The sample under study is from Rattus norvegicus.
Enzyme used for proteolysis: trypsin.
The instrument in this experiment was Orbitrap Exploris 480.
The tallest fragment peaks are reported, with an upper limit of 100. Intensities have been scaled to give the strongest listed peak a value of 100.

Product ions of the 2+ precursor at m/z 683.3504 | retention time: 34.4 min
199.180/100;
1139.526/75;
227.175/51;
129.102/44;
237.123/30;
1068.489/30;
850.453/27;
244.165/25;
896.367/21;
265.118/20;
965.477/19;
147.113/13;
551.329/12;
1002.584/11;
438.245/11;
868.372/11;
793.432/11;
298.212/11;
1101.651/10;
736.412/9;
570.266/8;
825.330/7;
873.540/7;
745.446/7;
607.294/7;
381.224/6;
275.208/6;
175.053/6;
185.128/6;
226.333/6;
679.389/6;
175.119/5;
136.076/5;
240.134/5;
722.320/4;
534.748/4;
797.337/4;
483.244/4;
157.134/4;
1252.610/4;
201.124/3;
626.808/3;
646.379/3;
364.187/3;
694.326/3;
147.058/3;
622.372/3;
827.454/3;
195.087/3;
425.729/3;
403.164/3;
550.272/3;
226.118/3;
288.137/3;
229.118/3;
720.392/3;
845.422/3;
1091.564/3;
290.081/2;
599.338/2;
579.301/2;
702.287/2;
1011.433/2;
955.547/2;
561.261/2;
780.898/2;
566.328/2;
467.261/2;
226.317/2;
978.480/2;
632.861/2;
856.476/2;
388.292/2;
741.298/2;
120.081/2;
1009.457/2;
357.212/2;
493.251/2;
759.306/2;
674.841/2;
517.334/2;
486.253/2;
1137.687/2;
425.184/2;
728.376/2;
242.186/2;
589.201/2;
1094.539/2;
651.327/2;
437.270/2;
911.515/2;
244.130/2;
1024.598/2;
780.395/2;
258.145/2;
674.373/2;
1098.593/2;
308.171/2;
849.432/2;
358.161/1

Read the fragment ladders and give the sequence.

For precursor m/z 683.3504 and charge 2+: neutral mass 1364.686 Da.

Here is the y series, read from the C-terminus and starting from water plus a proton (19.018):
y1 147.113: +128.095 = K
y2 244.165: +97.052 = P
y3 381.224: +137.059 = H
y4 438.245: +57.021 = G
y5 551.329: +113.084 = L/I
y6 622.372: +71.043 = A
y7 679.389: +57.017 = G
y8 736.412: +57.023 = G
y9 793.432: +57.020 = G
y10 850.453: +57.021 = G
y11 965.477: +115.024 = D
y12 1068.489: +103.012 = C
y13 1139.526: +71.037 = A
y14 1252.610: +113.084 = L/I
Last y ion to MH+: 113.08 = L/I

b ladder from the N-terminus, baseline proton = 1.007:
b2 227.175: +226.168 = possibly L/I + L/I
b3 298.212: +71.037 = A

For the matched peptide, IIACDGGGGALGHPK, the calculated mass is 1364.687 Da. Telling L from I takes more than these masses.

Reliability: confident, 99%
Ions assigned: 147.113 y1 | 244.165 y2 | 381.224 y3 | 438.245 y4 | 551.329 y5 | 622.372 y6 | 679.389 y7 | 736.412 y8 | 793.432 y9 | 850.453 y10 | 425.729 y10 2+ | 965.477 y11 | 483.244 y11 2+ | 1068.489 y12 | 534.748 y12 2+ | 1139.526 y13 | 570.266 y13 2+ | 1252.610 y14 | 626.808 y14 2+ | 227.175 b2 | 298.212 b3 | 129.102 y1-H2O | 561.261 y13-H2O 2+ | 199.180 a2 | 674.841 precursor-NH3 2+ | 147.058 int. AC-CO | 157.134 int. IA-CO | 175.053 int. AC | 185.128 int. IA | 195.087 int. GH | 288.137 int. IAC | 290.081 int. ACD | 308.171 int. LGH | 403.164 int. IACD